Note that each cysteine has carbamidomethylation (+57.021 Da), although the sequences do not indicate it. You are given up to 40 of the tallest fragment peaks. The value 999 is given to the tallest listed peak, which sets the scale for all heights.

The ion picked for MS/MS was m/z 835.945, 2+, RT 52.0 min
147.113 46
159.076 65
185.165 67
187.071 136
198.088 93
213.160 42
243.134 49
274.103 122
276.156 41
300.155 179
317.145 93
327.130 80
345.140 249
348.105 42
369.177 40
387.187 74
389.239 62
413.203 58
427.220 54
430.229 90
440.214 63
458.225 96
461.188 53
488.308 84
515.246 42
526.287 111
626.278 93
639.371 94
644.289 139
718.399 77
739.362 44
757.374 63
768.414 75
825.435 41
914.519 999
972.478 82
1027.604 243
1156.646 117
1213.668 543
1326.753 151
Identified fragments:
147.113	y1 +K
276.156	y2 +E
389.239	y3 +L
488.308	y4 +V
718.399	y6 +TE
914.519	y8 +PV
1027.604	y9 +I
1156.646	y10 +E
1213.668	y11 +G
1326.753	y12 +L
159.076	b2 +AS
345.140	b4 +GE
458.225	b5 +L
515.246	b6 +G
644.289	b7 +E
757.374	b8 +I
198.088	b3-H2O
327.130	b4-H2O
440.214	b5-H2O
626.278	b7-H2O
739.362	b8-H2O
317.145	a4
430.229	a5
185.165	int(VL-CO)
187.071	int(GE)
213.160	int(VL)
243.134	int(EL)
274.103	int(SGE)
300.155	int(GEL)
387.187	int(SGEL)
427.220	int(PVTE)
526.287	int(PVTEV)
639.371	int(PVTEVL)
ID: ASGELGEIPVTEVLEK - secure, 99%
Matched intensity: 92%
Source protein: Threonine--tRNA ligase (thrS, Q55806)
Position in protein: 577-592
Observed mass: 1669.875 Da
Order taken from the database: A1-S2, G3-E4, P9-V10, T11-E12

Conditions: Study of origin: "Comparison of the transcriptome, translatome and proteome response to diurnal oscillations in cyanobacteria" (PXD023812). The sample is from Synechocystis sp. PCC 6803 substr. GT-I. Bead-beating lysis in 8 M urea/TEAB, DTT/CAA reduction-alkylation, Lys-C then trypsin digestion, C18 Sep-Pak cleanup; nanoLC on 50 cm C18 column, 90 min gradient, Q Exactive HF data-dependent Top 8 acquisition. Recorded for this sample: strain: PCC 6803 substrain GT-I; material: cells; medium: BG-11; setting: turbidostat photobioreactor, artificial day-night light regime, 7% CO2. Digestion of the proteins employed trypsin. The instrument was Q Exactive HF, and the fragmentation method was HCD.